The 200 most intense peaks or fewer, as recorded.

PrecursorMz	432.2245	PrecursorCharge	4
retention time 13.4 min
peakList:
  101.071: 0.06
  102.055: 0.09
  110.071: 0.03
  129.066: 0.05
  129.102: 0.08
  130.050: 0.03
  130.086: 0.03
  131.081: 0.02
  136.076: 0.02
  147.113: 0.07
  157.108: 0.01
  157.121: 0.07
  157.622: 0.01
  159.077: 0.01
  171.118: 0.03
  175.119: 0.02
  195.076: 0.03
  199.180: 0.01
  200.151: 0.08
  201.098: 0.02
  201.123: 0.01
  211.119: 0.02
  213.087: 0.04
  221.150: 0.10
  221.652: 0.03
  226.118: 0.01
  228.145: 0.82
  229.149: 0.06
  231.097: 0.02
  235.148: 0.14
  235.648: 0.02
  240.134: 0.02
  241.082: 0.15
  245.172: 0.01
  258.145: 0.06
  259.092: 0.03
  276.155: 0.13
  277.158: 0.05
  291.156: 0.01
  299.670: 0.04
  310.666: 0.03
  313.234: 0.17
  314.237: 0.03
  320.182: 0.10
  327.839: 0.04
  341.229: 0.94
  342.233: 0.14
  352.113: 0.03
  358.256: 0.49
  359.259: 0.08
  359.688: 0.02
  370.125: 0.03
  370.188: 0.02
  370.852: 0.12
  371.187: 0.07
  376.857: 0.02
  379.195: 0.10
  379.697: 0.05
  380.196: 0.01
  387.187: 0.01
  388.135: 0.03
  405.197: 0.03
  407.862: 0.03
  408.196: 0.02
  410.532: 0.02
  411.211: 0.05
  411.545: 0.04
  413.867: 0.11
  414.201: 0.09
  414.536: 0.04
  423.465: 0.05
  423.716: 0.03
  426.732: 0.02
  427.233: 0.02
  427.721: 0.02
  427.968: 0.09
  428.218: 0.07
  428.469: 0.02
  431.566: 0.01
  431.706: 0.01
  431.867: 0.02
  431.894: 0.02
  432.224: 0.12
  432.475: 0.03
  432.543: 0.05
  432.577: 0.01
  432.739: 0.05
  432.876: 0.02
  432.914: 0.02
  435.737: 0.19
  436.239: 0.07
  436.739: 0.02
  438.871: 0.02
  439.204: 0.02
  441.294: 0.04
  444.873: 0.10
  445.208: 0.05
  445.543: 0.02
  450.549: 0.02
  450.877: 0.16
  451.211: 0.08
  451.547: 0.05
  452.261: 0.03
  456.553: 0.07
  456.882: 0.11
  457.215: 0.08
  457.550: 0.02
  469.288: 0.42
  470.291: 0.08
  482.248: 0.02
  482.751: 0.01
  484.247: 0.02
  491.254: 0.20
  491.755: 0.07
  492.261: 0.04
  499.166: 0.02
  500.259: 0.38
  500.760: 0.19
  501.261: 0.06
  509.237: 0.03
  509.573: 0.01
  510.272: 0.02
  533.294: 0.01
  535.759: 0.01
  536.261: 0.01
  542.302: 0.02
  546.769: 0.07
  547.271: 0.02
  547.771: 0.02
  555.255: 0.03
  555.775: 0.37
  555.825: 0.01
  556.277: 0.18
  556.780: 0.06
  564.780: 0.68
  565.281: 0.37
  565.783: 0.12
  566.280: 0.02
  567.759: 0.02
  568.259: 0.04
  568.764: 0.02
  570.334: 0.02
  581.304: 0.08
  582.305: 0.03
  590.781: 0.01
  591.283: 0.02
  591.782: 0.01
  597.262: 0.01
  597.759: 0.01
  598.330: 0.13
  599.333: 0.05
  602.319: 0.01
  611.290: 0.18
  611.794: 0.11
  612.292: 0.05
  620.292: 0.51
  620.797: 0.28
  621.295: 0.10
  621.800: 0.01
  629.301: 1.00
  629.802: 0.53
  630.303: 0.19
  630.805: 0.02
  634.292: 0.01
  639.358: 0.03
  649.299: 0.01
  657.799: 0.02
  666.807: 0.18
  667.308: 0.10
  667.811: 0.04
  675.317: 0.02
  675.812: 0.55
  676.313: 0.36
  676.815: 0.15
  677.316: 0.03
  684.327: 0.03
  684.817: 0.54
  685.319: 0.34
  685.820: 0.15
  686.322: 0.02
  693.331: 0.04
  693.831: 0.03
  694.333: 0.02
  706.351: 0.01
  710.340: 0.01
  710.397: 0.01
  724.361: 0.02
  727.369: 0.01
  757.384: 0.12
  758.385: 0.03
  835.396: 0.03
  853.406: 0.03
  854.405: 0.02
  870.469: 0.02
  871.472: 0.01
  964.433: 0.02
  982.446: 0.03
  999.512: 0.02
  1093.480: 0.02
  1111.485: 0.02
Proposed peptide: RALQEEELHSKEEK [0.99]
Formula: C72H120N22O27
Theoretical neutral mass: 1724.8693 Da
Mass error: -0.3 ppm
Bond coverage: 12 of 13
Observed mass: 1724.869 Da
Residues whose order the peaks leave open: R1-A2
Explained peaks: 101.07 is immonium Q, 102.06 is immonium E, 110.07 is immonium H, 129.10 is y1-H2O, 130.09 is y1-NH3, 147.11 is y1, 171.12 is b3^2, 200.15 is a2, 211.12 is b2-NH3, 228.15 is b2, 229.15 is b2 13C, 231.10 is internal EE-CO, 235.15 is b4^2, 235.65 is b4^2 13C, 241.08 is internal EE-H2O, 258.15 is y2-H2O, 259.09 is internal EE, 276.16 is y2, 277.16 is y2 13C, 291.16 is b5-NH3^2, 299.67 is b5^2, 310.67 is y5^2, 313.23 is a3, 314.24 is a3 13C, 341.23 is b3, 342.23 is b3 13C, 370.13 is internal EEE-H2O, 370.19 is y6-H2O^2, 376.86 is y9^3, 379.20 is y6^2, 379.70 is y6^2 13C, 380.20 is internal ELH, 387.19 is y3-H2O, 388.14 is internal EEE, 405.20 is y3, 426.73 is y7-H2O^2, 427.23 is y7-H2O^2 13C, 427.72 is precursor-H2O^4, 427.97 is precursor-NH3^4, 428.22 is precursor-NH3^4 13C, 428.47 is precursor-NH3^4 13C2, 432.22 is precursor^4, 432.48 is precursor^4 13C, 435.74 is y7^2, 436.24 is y7^2 13C, 436.74 is y7^2 13C2, 441.29 is a4, 452.26 is b4-NH3, 469.29 is b4, 470.29 is b4 13C, 484.25 is b12^3, 491.25 is y8-H2O^2, 491.76 is y8-H2O^2 13C, 492.26 is y8-H2O^2 13C2, 500.26 is y8^2, 500.76 is y8^2 13C, 501.26 is y8^2 13C2, 509.24 is internal EELH, 533.29 is y4, 555.78 is y9-H2O^2, 556.28 is y9-H2O^2 13C, 556.78 is y9-H2O^2 13C2, 564.78 is y9^2, 565.28 is y9^2 13C, 565.78 is y9^2 13C2, 566.28 is y9^2 13C3, 570.33 is a5, 581.30 is b5-NH3, 582.31 is b5-NH3 13C, 598.33 is b5, 599.33 is b5 13C, 602.32 is y5-H2O, 620.29 is y10-H2O^2, 620.80 is y10-H2O^2 13C, 621.30 is y10-H2O^2 13C2, 621.80 is y10-H2O^2 13C3, 629.30 is y10^2, 629.80 is y10^2 13C, 630.30 is y10^2 13C2, 630.81 is y10^2 13C3, 684.33 is y11-H2O^2, 684.82 is y11-NH3^2, 685.32 is y11-NH3^2 13C, 685.82 is y11-NH3^2 13C2, 686.32 is y11-NH3^2 13C3, 693.33 is y11^2, 693.83 is y11^2 13C, 694.33 is y11^2 13C2, 710.34 is b6-NH3, 727.37 is b6, 757.38 is y6, 758.39 is y6 13C, 870.47 is y7, 871.47 is y7 13C, 999.51 is y8

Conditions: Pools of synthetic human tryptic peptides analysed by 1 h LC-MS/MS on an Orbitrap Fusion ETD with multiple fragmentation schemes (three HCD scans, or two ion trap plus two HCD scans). Recorded for this sample: run type: standard. Peptide fragmentation: HCD. Origin: chemical peptide synthesis.